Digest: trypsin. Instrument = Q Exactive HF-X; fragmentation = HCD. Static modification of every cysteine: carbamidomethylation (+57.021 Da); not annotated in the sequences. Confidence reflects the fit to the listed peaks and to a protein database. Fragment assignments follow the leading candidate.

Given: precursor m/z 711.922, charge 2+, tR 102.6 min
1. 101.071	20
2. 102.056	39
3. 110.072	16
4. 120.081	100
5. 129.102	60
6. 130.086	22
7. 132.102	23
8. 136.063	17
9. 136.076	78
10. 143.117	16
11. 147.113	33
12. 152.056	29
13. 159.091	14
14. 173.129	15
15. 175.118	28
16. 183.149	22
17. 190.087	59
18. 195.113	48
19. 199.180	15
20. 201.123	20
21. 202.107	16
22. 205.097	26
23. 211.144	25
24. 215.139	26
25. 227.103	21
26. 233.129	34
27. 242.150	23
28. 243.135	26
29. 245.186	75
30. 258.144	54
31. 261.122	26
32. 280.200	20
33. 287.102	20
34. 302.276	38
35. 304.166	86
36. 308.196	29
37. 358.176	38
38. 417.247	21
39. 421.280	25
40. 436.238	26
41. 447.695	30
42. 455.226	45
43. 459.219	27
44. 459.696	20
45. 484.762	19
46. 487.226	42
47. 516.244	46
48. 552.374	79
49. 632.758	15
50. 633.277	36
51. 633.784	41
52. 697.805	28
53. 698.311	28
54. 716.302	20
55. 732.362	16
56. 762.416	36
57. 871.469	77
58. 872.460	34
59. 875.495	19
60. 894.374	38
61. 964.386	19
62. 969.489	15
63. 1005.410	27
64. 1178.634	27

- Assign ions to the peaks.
  * 132.102 = y1
* 245.186 = y2
* 552.374 = y5
* 205.097 = b2
* 304.166 = b3
* 417.247 = b4
* 871.469 = b8
* 308.196 = internal PPI
* 421.280 = internal PPII
* 455.226 = internal PTQQ
* 101.071 = immonium Q
* 120.081 = immonium F

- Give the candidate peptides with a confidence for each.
  FGVLPTQQPPIIL
Confidence: 99%

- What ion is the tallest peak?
  m/z 120.081 represents immonium F, namely the immonium ion of phenylalanine.

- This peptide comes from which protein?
  Nucleolar protein 10 (Esi_0236_0008, D7FSK9), residues 51 to 63.

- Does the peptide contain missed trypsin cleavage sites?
  No missed sites.

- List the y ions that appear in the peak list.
  y1, y2 and y5.